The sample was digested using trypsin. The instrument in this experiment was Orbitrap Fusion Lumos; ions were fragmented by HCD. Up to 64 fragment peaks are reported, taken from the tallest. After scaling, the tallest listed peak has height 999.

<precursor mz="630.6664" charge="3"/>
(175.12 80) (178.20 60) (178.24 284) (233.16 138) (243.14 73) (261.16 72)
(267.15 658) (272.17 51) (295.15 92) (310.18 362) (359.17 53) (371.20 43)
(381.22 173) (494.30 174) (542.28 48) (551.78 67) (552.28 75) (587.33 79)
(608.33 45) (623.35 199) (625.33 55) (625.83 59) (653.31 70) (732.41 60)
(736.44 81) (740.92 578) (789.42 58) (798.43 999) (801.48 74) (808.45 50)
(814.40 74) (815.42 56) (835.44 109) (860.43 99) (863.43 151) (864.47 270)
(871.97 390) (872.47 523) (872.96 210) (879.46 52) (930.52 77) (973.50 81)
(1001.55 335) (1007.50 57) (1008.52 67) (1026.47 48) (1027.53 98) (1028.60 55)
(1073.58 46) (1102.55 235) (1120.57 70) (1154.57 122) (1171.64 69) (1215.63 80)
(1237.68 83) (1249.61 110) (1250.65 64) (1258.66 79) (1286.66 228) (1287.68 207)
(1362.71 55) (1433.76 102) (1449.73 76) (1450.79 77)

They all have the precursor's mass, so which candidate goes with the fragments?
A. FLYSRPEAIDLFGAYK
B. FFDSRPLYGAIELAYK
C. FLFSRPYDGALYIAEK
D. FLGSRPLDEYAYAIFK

B (FFDSRPLYGAIELAYK). The b and y ions that match come to 5 for A, 13 for B, 6 for C and 4 for D.

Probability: 99%
Fragment assignments: int IE at 243.14, a2 at 267.15, b2 at 295.15, y2 at 310.18, int DSR at 359.17, int GAIE at 371.20, y3 at 381.22, y4 at 494.30, y5 at 623.35, b11-H2O++ at 625.33, b11-H2O++ isotope at 625.83, b5 at 653.31, y13-NH3++ at 732.41, y6 at 736.44, y13++ at 740.92, y14-H2O++ at 789.42, y14++ at 798.43, b7 at 863.43, y8 at 864.47, y15++ at 871.97, y15++ isotope at 872.47, b10 at 1154.57, y11 at 1237.68